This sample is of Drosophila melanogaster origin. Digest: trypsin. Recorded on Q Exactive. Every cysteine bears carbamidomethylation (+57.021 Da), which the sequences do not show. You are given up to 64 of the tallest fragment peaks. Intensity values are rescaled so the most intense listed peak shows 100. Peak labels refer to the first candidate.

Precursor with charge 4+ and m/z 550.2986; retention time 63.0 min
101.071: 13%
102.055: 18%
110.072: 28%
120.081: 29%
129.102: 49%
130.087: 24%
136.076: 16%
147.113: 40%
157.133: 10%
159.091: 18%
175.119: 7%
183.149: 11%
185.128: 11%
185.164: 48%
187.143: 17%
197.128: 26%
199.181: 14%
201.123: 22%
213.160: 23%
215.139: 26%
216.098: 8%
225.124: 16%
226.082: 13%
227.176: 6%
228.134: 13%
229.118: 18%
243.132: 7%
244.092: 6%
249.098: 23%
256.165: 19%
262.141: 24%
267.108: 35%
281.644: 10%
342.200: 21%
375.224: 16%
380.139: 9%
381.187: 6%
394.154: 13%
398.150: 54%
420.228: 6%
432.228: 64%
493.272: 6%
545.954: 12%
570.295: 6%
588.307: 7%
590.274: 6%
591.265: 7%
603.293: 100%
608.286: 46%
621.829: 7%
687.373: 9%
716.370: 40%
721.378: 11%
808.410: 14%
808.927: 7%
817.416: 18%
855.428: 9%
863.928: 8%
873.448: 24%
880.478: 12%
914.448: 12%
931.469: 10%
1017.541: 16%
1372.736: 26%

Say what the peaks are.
{"y1 +K": 147.11, "y2 +D": 262.14, "y3 +I": 375.22, "y7": 880.48, "y8 +H": 1017.54, "y11 +IEL": 1372.74, "y13++ +NE": 808.41, "b2 +IV": 213.16, "b3 +E": 342.20, "y1-H2O": 129.10, "y1-NH3": 130.09, "y7-NH3++": 432.23, "y10-NH3++": 621.83, "y14-NH3++": 863.93, "a2": 185.16, "internal-HKD": 381.19, "imm Q": 101.07, "imm E": 102.06, "imm H": 110.07, "imm Y": 136.08}

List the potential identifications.
IVELQNEIELHKDYVIDK
Conf.: secure
Probably mixed in: EHMPIINTLGNPGMK [z=3] - b2 267.11, b3 398.15, y6 603.29, b5 608.29, y7 716.37, y9 931.47